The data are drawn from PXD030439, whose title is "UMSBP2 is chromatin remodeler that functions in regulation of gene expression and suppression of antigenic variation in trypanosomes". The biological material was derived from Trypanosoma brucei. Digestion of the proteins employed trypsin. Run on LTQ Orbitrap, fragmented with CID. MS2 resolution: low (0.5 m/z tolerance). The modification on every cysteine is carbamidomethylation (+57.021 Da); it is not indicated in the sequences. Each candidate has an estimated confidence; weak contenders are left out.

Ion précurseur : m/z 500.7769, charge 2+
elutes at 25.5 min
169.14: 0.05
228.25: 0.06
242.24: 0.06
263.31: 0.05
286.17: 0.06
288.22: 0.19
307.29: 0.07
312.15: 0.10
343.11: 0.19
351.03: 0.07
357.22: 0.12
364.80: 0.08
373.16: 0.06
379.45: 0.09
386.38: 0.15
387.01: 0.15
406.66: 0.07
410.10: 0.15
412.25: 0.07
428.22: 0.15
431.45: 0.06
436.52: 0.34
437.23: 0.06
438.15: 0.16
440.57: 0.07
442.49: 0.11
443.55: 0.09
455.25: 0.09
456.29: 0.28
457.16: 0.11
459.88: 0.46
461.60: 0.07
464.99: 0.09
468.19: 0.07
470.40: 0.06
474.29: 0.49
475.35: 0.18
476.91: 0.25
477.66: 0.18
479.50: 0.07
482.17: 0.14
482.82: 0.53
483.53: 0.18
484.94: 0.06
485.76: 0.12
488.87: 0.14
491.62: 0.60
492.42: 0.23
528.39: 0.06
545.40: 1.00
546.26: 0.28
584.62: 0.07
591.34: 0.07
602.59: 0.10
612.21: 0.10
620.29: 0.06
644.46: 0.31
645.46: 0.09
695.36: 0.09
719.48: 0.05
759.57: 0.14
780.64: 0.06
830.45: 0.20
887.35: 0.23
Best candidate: IGADVAGELR
Match probability: 99%
Modified residues: none; Molecular formula: C42H73N13O15; Mass error: +4.3 ppm; Backbone bonds with an ion: 7 of 9; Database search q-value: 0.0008; Protein match: Triosephosphate isomerase, glycosomal (P04789); Measured neutral mass: 999.539 Da
Peaks accounted for: b3 242.24, y2 288.22, b4 357.22, b5 456.29, b5 M+1 457.16, y4 474.29, y4 M+1 475.35, prec-18^2+ 491.62, y5-17 528.39, y5 545.40, y5 M+1 546.26, y6 644.46, y6 M+1 645.46, b8-18 695.36, y7 759.57, y8 830.45, y9 887.35